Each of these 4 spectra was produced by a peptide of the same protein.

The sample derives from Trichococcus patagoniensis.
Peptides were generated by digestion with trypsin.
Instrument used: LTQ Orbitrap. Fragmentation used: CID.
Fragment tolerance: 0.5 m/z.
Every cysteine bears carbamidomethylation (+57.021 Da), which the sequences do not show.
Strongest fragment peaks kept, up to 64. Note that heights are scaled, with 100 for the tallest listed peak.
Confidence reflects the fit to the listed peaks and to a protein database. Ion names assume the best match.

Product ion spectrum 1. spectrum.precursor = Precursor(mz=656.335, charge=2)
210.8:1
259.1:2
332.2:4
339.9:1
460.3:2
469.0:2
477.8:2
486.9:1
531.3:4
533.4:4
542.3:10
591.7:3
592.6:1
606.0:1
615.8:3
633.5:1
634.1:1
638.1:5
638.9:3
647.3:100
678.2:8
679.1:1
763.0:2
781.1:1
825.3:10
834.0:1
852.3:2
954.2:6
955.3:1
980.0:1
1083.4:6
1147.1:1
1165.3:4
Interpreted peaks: y(3) +GQK (332.2) | y(5) +AK (531.3) | y(6) +F (678.2) | y(7) +F (825.3) | y(8) +E (954.2) | y(8)^2 (477.8) | y(9) +E (1083.4) | y(9)^2 (542.3) | y(10)^2 +V (591.7) | b(5) (634.1) | b(7) +FA (852.3) | b(10) +KGQ (1165.3) | b(4)-H2O (469.0) | precursor-H2O^2 (647.3) | y(6)+i (679.1) | y(8)+i (955.3)
Proposed peptides: {"EVEEFFAKGQK": 0.99}

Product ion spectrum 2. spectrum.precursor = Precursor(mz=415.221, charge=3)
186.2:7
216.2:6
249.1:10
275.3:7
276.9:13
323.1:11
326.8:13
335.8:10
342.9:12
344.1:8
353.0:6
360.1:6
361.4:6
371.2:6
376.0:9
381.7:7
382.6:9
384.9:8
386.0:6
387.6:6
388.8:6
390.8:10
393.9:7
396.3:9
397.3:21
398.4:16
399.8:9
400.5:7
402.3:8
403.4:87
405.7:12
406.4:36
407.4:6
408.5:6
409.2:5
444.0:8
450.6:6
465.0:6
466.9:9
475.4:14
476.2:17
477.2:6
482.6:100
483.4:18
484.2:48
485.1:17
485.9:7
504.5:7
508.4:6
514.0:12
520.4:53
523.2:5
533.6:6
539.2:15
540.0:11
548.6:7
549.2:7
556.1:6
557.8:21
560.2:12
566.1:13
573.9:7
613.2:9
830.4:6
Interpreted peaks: y(6) (560.2) | y(9) +AAK (830.4) | y(10)^2 +H (484.2) | b(2) +FE (276.9) | b(5) +HAA (556.1) | b(6)^2 +K (342.9) | b(10)^2 (520.4) | y(7)-H2O^2 (335.8) | a(2) (249.1)
Proposed peptides: {"FEHAAKGVEAGK": 0.99}

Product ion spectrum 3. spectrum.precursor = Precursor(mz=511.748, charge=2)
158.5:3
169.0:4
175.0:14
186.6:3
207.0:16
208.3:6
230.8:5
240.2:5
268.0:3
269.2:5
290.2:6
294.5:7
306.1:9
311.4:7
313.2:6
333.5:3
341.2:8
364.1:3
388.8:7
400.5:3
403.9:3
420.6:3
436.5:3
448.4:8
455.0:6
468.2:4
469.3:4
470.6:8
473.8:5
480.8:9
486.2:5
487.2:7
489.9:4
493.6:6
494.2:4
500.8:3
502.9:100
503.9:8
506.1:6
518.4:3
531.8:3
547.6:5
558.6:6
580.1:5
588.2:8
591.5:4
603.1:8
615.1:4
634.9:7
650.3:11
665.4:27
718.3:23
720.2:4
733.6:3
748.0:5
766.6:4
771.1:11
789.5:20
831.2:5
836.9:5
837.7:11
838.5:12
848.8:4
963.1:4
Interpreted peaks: y(1) +R (175.0) | y(2) +D (290.2) | y(4) +DI (518.4) | y(5) +F (665.4) | y(7) +AT (837.7) | b(2)-NH3 (169.0) | b(3)-NH3 (240.2) | b(4)-NH3 (341.2) | precursor-H2O^2 (502.9)
Proposed peptides: {"ANATFDIDR": 0.98}

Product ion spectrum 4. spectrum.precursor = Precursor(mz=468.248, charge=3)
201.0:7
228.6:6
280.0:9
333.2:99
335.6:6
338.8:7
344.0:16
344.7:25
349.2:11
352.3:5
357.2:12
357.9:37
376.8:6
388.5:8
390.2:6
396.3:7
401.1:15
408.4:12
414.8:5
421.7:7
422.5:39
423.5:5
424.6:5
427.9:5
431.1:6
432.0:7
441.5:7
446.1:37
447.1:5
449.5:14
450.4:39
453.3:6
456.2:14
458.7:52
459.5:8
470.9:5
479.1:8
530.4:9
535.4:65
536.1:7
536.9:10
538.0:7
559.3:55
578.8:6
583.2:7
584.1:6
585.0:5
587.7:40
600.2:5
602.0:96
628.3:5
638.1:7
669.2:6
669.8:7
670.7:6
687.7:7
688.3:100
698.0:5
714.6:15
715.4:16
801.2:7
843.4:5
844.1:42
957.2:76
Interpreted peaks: y(3) +GEK (333.2) | y(4) +I (446.1) | y(5) +I (559.3) | y(5)^2 (280.0) | y(6) +E (688.3) | y(6)^2 (344.7) | y(7)^2 +L (401.1) | y(10)^2 +QNM (587.7) | b(3) +DLQ (357.2) | b(5) +NM (602.0) | b(6) +L (715.4) | b(6)^2 (357.9) | b(7) +E (844.1) | b(7)^2 (422.5) | b(8) +I (957.2) | b(8)^2 (479.1) | b(6)-H2O^2 (349.2) | a(2) (201.0) | y(4)+i (447.1)
Proposed peptides: {"DLQNMLEIIGEK": 0.99}

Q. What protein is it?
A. Adenylosuccinate lyase (C8U37_11340, A0A2T5IIG7).

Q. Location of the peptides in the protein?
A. ANATFDIDR (50-58), DLQNMLEIIGEK (116-127), FEHAAKGVEAGK (168-179), EVEEFFAKGQK (250-260).

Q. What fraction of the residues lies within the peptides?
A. The protein has 432 residues and they cover 44 of them (10%).